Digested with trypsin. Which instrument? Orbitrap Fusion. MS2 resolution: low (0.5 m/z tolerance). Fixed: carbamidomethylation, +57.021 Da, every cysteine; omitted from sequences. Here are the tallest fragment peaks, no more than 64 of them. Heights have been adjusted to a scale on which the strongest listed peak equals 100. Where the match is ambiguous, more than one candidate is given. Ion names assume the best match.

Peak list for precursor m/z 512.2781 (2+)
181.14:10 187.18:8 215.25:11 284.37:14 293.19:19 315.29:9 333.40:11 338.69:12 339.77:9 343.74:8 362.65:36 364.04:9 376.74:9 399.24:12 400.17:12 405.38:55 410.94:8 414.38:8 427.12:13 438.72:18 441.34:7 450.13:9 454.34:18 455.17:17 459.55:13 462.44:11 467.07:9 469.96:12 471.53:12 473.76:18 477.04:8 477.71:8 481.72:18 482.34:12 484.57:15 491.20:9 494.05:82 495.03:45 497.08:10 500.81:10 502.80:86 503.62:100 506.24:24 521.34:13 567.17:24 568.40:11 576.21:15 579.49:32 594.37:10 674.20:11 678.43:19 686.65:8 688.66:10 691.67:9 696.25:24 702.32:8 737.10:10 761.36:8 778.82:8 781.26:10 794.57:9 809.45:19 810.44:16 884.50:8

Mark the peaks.
567.17 [y5], 284.37 [y5^2+], 696.25 [y6 +E], 809.45 [y7 +L], 405.38 [y7^2+], 594.37 [b5], 576.21 [b5-H2O], 187.18 [a2], 503.62 [parent-H2O^2+]

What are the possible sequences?
1. DVLEHPSVK - 0.99

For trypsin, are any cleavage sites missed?
It has none.

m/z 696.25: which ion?
The peak at m/z 696.25 comes from y6, that is, the last 6 residues (EHPSVK), charge 1+.

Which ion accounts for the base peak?
Ion: parent-H2O^2+. m/z: 503.62. Corresponds to the whole peptide after loss of water.

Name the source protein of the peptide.
glutathione transferase (KP509_20G007100, A0A8T2SFS0), residues 198 to 206.